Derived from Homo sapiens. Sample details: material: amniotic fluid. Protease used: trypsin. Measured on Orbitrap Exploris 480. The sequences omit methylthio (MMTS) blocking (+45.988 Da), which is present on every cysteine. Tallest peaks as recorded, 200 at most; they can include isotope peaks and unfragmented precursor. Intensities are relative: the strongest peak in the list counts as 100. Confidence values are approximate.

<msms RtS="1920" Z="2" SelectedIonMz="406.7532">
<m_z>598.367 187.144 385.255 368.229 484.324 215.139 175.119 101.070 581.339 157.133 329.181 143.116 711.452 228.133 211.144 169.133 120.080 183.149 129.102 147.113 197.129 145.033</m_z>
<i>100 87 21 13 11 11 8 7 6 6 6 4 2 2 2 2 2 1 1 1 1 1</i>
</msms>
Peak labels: y1 at 175.119, y3 at 385.255, y4 at 484.324, y5 at 598.367, y6 at 711.452, b2 at 215.139, b3 at 329.181, y3-NH3 at 368.229, y5-NH3 at 581.339, b2-H2O at 197.129, a2 at 187.144, internal PL-CO at 183.149, internal PL at 211.144, internal IN at 228.133
Leading candidate: TINVPLR
Est. probability: 0.99
Mods: none
Chemical formula: C36H65N11O10
Explained intensity: 92%
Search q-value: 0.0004
From protein: Complement C1q subcomponent subunit B (C1QB, P02746)
Position in protein: 129-135
Species: Homo sapiens
Neutral mass: 811.492 Da
Order not shown by the fragments: P5-L6